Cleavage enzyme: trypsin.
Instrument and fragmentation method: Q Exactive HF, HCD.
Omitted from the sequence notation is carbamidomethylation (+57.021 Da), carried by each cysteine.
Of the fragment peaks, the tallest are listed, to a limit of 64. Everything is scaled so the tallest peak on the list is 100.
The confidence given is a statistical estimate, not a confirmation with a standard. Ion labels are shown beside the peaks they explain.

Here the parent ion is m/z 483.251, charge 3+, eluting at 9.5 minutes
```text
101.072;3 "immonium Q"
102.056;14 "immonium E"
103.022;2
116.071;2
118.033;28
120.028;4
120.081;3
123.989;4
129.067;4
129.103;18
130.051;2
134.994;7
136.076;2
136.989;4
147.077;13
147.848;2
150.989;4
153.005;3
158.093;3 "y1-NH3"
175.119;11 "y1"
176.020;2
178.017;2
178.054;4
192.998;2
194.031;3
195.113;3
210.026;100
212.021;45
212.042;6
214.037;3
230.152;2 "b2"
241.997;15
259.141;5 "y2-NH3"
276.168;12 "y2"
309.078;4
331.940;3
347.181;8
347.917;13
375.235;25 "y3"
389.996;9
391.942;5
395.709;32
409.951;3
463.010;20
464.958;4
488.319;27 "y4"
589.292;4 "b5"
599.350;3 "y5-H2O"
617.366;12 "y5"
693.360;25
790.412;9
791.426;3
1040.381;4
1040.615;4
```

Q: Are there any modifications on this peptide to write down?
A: No modifications to list.

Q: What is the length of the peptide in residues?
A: Its length is 12 residues.

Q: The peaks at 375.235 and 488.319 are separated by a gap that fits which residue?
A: A difference of 113.084 is observed; it matches leucine or isoleucine (L/I), residue mass 113.084.

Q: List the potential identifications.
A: KTTEENQELVTR
ID confidence: confident, 99%

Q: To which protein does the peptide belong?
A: Autophagy-related protein 16-1 (ATG16L1, Q676U5), residues 182 to 193.

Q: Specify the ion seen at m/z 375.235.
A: m/z 375.235: y3, the last 3 residues (VTR), charge 1+.